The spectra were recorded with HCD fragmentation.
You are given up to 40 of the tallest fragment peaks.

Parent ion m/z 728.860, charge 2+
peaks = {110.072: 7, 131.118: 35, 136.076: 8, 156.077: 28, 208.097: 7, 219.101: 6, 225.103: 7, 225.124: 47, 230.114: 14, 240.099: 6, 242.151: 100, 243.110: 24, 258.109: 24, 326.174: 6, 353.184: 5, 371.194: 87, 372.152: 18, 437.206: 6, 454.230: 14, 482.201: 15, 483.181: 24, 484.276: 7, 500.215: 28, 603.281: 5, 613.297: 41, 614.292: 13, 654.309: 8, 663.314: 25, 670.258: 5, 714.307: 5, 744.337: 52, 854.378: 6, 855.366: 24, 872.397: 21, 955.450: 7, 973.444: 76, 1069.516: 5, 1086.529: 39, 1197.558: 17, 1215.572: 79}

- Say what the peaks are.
  110.07: immonium H, 156.08: y1, 225.12: b2-NH3, 230.11: TQ internal, 240.10: QE-H2O internal, 242.15: b2, 243.11: y2, 258.11: QE internal, 353.18: b3-H2O, 371.19: b3, 372.15: y3, 482.20: y4-H2O, 483.18: y4-NH3, 484.28: b4, 500.22: y4, 613.30: y5, 663.31: y11-H2O 2+, 744.34: y6, 854.38: y7-H2O, 855.37: y7-NH3, 872.40: y7, 973.44: y8, 1086.53: y9, 1197.56: y10-H2O, 1215.57: y10

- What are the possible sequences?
  IQELTQMLQESH [0.99]

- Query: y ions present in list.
  y1, y2, y3, y4, y5, y6, y7, y8, y9 and y10.